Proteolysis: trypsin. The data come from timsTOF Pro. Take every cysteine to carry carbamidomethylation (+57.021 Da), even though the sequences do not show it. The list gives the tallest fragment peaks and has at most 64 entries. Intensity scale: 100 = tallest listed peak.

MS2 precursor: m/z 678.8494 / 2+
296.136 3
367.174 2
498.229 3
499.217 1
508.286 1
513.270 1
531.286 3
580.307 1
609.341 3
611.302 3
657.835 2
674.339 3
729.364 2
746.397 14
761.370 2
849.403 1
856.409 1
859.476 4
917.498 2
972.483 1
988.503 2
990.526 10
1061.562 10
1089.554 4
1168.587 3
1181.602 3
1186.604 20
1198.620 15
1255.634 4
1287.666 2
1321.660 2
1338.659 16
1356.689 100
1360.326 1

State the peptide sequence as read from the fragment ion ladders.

With a charge of 2+, the precursor at m/z 678.8494 amounts to 1355.684 Da as a neutral molecule.

y series, C-terminal end first, starting from the mass of water plus a proton (19.018):
y? 508.286: +489.268 = an unread stretch
y? 609.341: +101.055 = T
y? 746.397: +137.056 = H
y? 859.476: +113.079 = L/I
y? 990.526: +131.050 = M
y? 1061.562: +71.036 = A
y? 1198.620: +137.058 = H
y? 1255.634: +57.014 = G
Step from the last y ion to MH+: 101.06 = T

b series, N-terminal residue first, counted from a proton (1.007):
b? 296.136: +295.129 = an unread stretch
b? 367.174: +71.038 = A
b? 611.302: +244.128 = a gap (could be F + P, or L/I + M, in either order)
b? 849.403: +238.101 = a gap (could be H + T, in either order)
End of the b ladder to MH+ - H2O: 489.28 = an unread stretch

Reading, N- to C-terminus: TGHAMLHT[489.268 Da] (unresolved stretches are given as masses). Each L may be isoleucine.

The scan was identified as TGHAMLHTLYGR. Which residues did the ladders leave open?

489.268 Da is LYGR, whose residues add up to 489.270.
The whole peptide comes to 1355.677 Da, against 1355.684 measured.

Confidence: 0.99
Explained peaks: 1356.689 is precursor, 1198.620 is y10, 746.397 is y6, 1061.562 is y9, 990.526 is y8, 859.476 is y7, 1255.634 is y11, 611.302 is b6, 609.341 is y5, 531.286 is y9^2, 1181.602 is y10-NH3, 296.136 is b3, 367.174 is b4, 729.364 is y6-NH3, 849.403 is b8, 508.286 is y4